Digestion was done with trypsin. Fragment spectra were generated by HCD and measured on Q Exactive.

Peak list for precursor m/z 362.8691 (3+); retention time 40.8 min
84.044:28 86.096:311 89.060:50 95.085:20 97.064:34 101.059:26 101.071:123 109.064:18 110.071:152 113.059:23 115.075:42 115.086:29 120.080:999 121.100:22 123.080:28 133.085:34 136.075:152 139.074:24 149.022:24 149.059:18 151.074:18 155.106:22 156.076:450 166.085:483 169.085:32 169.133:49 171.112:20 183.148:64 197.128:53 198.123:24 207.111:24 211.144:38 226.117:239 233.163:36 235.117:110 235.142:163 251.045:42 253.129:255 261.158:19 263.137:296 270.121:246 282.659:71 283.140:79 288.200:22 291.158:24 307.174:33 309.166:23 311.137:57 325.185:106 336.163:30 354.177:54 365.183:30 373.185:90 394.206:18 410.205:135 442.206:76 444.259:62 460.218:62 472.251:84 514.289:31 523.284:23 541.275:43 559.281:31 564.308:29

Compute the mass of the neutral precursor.
1085.585 Da, from (m/z − 1.00728) × 3.

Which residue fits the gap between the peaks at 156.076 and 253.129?
It works out to 97.053, which fits proline (P) (residue mass 97.053).

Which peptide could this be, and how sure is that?
VYFLPITPH
Confidence: 99%

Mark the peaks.
F immonium at 120.080, y1 at 156.076, L/I immonium at 86.096, b2 at 263.137, y2 at 253.129, a2 at 235.142, H immonium at 110.071, Y immonium at 136.075, b3 at 410.205, y2-H2O at 235.117, YF-CO internal at 283.140, y5++ at 282.659, LP-CO internal at 183.148, YF internal at 311.137, y3 at 354.177, LP internal at 211.144, FL-CO internal at 233.163, y3-H2O at 336.163, y5 at 564.308, b4 at 523.284, FL internal at 261.158